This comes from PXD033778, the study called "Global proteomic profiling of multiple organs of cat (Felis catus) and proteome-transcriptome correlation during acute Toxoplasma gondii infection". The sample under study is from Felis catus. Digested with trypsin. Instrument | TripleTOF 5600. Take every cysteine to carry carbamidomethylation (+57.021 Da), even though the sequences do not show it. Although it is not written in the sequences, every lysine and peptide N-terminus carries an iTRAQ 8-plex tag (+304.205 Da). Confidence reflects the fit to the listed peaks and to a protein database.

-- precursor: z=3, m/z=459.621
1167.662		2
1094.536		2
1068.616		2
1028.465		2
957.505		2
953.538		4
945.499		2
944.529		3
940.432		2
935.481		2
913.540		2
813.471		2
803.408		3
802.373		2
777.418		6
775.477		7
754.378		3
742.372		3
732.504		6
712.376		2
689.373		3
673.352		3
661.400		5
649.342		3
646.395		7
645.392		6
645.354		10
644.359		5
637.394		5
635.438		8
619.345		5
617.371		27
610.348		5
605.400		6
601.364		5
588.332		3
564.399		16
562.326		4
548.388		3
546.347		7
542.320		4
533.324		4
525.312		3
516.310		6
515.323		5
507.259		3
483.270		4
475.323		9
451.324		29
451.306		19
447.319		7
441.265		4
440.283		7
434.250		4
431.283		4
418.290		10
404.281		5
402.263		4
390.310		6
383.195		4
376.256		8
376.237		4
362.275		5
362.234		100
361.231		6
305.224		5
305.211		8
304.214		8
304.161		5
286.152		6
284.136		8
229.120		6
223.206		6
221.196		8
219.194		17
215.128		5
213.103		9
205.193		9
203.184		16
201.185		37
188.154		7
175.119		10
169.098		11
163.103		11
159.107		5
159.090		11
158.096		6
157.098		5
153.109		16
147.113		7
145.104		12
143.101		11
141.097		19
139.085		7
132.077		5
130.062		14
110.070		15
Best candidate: GPWPALK [95%]
Modified residues: only the fixed ones; Chemical formula: C52[13C]14H105N15[15N]2O14; Theoretical neutral mass: 1375.8437 Da; Matched intensity: 28%; Bond coverage: 5 of 6; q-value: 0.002; Protein: protein-serine/threonine phosphatase (SSH3, A0ABI8A2H5); Protein's organism: Felis catus
Annotation: 159.090 is immonium W; 305.211 is intact tag; 362.234 is b1; 451.324 is y1; 564.399 is y2; 617.371 is a3; 635.438 is y3; 645.354 is b3; 732.504 is y4; 813.471 is b5